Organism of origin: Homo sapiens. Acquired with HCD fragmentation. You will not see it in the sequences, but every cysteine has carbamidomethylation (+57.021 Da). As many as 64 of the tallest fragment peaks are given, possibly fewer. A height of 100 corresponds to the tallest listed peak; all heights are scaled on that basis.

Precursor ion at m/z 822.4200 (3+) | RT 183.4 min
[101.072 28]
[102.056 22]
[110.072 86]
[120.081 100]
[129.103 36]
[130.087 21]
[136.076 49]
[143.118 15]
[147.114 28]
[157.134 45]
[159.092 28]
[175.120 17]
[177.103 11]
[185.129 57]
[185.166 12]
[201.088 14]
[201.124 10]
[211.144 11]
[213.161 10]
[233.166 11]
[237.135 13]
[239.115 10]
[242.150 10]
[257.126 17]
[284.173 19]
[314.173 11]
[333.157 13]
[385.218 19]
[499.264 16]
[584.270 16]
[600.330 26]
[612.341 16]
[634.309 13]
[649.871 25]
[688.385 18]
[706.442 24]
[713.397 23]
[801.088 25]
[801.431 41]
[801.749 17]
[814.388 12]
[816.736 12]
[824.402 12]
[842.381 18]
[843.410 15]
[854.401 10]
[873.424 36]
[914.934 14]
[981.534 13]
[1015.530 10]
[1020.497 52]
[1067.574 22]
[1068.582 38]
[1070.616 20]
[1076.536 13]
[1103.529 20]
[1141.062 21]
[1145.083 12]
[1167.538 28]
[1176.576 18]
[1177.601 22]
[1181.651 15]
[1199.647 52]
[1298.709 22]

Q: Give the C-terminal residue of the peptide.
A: Lysine (K).

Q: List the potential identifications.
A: IAEAFRLPTAEVM(ox)FCTLNTHK
Estimated confidence: 99%

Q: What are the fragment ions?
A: 102.056 -> imm. E; 110.072 -> imm. H; 120.081 -> imm. F; 129.103 -> y1-H2O; 130.087 -> y1-NH3; 147.114 -> y1; 157.134 -> a2; 185.129 -> b2; 201.088 -> int(AE); 211.144 -> int(LP); 239.115 -> int(TH); 284.173 -> y2; 314.173 -> b3; 385.218 -> y3; 499.264 -> y4; 584.270 -> y9++; 600.330 -> b11++; 612.341 -> y5; 649.871 -> b12++; 688.385 -> b6; 713.397 -> y6; 801.088 -> precursor-CH4SO+++; 816.736 -> precursor-NH3+++; 873.424 -> y7; 981.534 -> b9-H2O; 1020.497 -> y8; 1070.616 -> b10; 1076.536 -> y18++; 1103.529 -> y9-CH4SO; 1141.062 -> y19++; 1167.538 -> y9; 1176.576 -> y20++; 1181.651 -> b11-H2O; 1199.647 -> b11; 1298.709 -> b12

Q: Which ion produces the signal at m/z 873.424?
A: What appears at m/z 873.424 is y7, namely the last 7 residues (CTLNTHK), charge 1+.

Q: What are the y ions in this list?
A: y1, y2, y3, y4, y5, y6, y7, y8, y9, y18, y19 and y20.